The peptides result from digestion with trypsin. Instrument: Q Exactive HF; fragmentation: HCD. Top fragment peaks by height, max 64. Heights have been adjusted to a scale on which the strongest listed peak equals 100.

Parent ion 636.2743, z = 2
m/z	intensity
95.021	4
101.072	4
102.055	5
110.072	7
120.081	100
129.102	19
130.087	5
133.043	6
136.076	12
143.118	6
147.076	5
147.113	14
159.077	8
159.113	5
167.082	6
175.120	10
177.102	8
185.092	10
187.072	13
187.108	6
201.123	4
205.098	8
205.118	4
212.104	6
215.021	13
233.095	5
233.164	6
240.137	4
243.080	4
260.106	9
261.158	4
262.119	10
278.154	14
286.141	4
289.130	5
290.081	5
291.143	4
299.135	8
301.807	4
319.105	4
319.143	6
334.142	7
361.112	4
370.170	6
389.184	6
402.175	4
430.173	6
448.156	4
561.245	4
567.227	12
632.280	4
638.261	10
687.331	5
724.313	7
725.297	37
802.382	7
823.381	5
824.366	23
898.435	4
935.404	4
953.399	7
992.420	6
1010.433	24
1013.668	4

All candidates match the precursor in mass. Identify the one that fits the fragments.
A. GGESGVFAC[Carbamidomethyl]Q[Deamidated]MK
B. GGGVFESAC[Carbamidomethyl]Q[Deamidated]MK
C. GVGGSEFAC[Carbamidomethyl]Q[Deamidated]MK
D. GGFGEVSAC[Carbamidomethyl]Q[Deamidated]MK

D, namely GGFGEVSAC[Carbamidomethyl]Q[Deamidated]MK. Looking at matched b and y ions, we get 4 for A, 5 for B, 4 for C and 9 for D.

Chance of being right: 99%
Explained peaks: [(120.081, "F immonium"), (725.297, "y6"), (1010.433, "y9"), (824.366, "y7"), (129.102, "y1-H2O"), (278.154, "y2"), (147.113, "y1"), (187.072, "internal GE"), (567.227, "y4"), (638.261, "y5"), (262.119, "b3"), (177.102, "internal GF-CO"), (205.098, "internal GF"), (159.077, "internal SA"), (334.142, "internal FGE"), (389.184, "y3-H2O"), (430.173, "b5-H2O"), (133.043, "C(cam) immonium"), (992.420, "y9-H2O"), (319.143, "b4"), (187.108, "internal VS"), (102.055, "E immonium"), (130.087, "y1-NH3"), (159.113, "internal VS-CO"), (290.081, "internal C[Carbamidomethyl]Q[Deamidated]"), (286.141, "internal GEV"), (935.404, "y8-H2O"), (319.105, "internal SAC[Carbamidomethyl]")]